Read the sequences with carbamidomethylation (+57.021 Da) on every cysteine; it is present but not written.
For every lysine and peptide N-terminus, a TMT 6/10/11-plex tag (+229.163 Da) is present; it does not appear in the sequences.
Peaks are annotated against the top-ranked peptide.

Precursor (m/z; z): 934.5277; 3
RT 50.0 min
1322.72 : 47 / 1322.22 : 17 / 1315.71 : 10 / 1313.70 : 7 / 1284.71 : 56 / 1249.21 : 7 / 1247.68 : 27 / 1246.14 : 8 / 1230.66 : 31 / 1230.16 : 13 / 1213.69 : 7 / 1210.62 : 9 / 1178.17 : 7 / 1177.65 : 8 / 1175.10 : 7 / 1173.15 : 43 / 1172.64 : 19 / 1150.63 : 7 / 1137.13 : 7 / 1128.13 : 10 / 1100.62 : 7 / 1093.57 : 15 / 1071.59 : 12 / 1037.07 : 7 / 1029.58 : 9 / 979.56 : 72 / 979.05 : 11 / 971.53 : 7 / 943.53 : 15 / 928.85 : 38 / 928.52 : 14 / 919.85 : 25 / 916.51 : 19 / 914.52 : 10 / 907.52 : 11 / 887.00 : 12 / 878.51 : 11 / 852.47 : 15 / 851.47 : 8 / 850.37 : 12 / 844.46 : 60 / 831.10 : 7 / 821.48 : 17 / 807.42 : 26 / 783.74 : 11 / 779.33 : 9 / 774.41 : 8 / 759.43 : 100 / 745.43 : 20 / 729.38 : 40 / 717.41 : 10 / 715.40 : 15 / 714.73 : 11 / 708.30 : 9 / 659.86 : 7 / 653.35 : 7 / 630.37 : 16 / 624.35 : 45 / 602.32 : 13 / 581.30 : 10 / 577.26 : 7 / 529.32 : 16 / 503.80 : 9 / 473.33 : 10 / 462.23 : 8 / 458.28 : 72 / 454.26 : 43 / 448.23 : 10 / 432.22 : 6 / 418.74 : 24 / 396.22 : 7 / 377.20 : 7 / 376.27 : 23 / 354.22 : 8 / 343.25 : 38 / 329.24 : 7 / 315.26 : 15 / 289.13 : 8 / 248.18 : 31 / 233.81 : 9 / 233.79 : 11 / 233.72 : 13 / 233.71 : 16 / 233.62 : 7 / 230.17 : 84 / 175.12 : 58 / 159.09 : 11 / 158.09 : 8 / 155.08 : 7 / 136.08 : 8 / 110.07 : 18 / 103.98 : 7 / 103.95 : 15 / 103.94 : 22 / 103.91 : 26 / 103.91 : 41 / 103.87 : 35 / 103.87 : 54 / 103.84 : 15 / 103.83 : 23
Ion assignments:
  175.12 y(1) +R
  377.20 y(3) +AM
  448.23 y(4) +A
  717.41 y(7) +GLV
  916.51 y(9) +AQ
  1029.58 y(10) +L
  1100.62 y(11) +A
  1284.71 y(13) +PS
  821.48 y(14)^2 +K
  878.51 y(15)^2 +N
  979.56 y(17)^2 +TT
  1037.07 y(18)^2 +D
  1137.13 y(20)^2 +TV
  1172.64 y(21)^2 +A
  1230.16 y(22)^2 +D
  343.25 b(1) +L
  458.28 b(2) +D
  529.32 b(3) +A
  630.37 b(4) +T
  844.46 b(6) +VD
  759.43 b(10)^2
  851.47 b(12)^2 +PS
  887.00 b(13)^2 +A
  943.53 b(14)^2 +L
  979.05 b(15)^2 +A
  1071.59 b(17)^2 +QG
  1128.13 b(18)^2 +L
  158.09 y(1)-17
  289.13 y(2)-17
  315.26 a(1)
  928.52 parent-18^3
  928.85 parent-17^3
  230.17 whole tag
  1173.15 y(21)^2 13C
  1230.66 y(22)^2 13C
Rank 1: LDATVDTTNKPSALAQGLVAAMR
ID confidence: confident
Also possible: -
Monoisotopic mass: 2800.5523 Da | Error: +3.2 ppm | Share of listed intensity explained: 48% | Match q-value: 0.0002 | Measured neutral mass: 2800.561 Da | Residues the ladder does not order: P11-S12, A21-M22

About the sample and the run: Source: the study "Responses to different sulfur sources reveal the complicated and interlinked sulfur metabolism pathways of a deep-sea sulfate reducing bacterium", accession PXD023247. Sample origin: Oceanidesulfovibrio marinus. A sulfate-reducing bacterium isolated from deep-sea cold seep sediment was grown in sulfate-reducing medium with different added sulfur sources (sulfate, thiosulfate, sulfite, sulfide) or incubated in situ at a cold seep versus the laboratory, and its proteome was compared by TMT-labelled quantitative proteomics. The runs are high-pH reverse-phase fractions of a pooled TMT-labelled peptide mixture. The protein sample was treated with trypsin for digestion. Instrument: Q Exactive Plus (fragmentation by HCD).